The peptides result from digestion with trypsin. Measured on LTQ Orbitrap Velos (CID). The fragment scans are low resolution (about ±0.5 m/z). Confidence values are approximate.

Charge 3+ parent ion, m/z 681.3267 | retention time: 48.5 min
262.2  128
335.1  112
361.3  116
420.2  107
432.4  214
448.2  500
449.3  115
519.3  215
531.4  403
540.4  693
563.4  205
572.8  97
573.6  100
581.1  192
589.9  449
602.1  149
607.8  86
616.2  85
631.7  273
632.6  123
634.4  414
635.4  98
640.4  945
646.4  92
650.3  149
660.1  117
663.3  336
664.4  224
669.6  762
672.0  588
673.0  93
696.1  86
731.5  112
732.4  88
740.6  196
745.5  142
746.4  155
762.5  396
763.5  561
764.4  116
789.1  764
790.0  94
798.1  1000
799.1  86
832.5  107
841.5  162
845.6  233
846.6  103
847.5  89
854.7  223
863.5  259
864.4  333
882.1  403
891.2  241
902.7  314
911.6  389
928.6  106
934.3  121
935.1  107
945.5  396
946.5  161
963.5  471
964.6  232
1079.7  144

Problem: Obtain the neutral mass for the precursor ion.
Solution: 2040.958 Da, which is the difference m/z − 1.00728 multiplied by 3.

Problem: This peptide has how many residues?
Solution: Peptide length = 19 residues.

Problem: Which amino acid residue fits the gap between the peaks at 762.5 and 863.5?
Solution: A residue mass of 101.0, that of threonine (T), matches the observed gap of 101.0.

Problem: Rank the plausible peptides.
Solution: GYNIDSLTVSETQDASVSR - 0.99

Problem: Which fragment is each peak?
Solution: y15(2+) or b15(2+) = 798.1 | y12(2+) = 640.4 | b15-18(2+) or y15-18(2+) = 789.1 | y10(2+) = 540.4 | b7 = 763.5 | b4 or y4 = 448.2 | b9 = 963.5 | y11(2+) = 589.9 | y6 = 634.4 | b17-18(2+) = 882.1 | y7 = 762.5 | y17(2+) = 911.6 | b8 = 864.4 | y8 = 863.5 | b17(2+) = 891.2 | b9 M+1 = 964.6 | y16(2+) = 854.7 | y5 = 519.3 | y8(2+) = 432.4 | b5 = 563.4 | y14(2+) = 740.6 | b16(2+) = 841.5 | b7-17 = 746.4 | b6 = 650.3 | y10 = 1079.7 | y2 = 262.2 | b7 M+1 = 764.4 | y3 = 361.3 | b3 = 335.1 | a4 = 420.2 | b16-18(2+) = 832.5 | y6 M+1 = 635.4

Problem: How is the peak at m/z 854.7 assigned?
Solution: The ion at m/z 854.7 is y16(2+), corresponding to the last 16 residues (IDSLTVSETQDASVSR), charge 2+.

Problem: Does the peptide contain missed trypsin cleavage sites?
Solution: No missed sites.